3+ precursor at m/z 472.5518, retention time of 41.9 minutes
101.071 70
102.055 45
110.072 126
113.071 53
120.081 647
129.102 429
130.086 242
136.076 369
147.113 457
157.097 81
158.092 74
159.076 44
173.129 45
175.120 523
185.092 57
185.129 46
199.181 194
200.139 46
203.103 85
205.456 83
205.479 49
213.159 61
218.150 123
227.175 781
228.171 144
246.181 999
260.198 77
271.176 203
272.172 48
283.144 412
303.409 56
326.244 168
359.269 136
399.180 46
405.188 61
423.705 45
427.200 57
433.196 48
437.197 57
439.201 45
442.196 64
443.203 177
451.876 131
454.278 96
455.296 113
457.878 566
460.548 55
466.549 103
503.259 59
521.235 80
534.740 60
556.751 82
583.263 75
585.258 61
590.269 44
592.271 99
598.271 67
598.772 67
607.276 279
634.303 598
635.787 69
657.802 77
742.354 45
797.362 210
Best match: TTFSTENDMEIK
Match probability: 90%
Elemental formula: C59H94N14O24S; Theoretical neutral mass: 1414.6286 Da; Precursor mass error: +3.5 ppm; Share of listed intensity explained: 26%; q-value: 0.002; Protein: RB1-inducible coiled-coil protein 1 (RB1CC1, Q8TDY2); Organism: Homo sapiens; Precursor neutral mass: 1414.634 Da
Assigned peaks: 147.11 y1 | 260.20 y2 | 607.28 y10(2+) | 405.19 y10(3+) | 657.80 y11(2+) | 203.10 b2 | 437.20 b4 | 129.10 y1-H2O | 130.09 y1-NH3 | 503.26 y4-NH3 | 598.27 y10-H2O(2+) | 185.09 b2-H2O | 466.55 parent-H2O(3+) | 102.06 immonium E | 120.08 immonium F | 598.77 y10-H2O(2+)+i

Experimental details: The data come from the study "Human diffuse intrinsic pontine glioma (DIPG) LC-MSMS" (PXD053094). Species sampled: Homo sapiens. Experimental condition: material: anti-Flag immunoprecipitate from whole-cell lysate; extract: Flag affinity pull-down, SDS-PAGE gel bands. Proteolytic enzyme: trypsin. Setup: Q Exactive HF, HCD.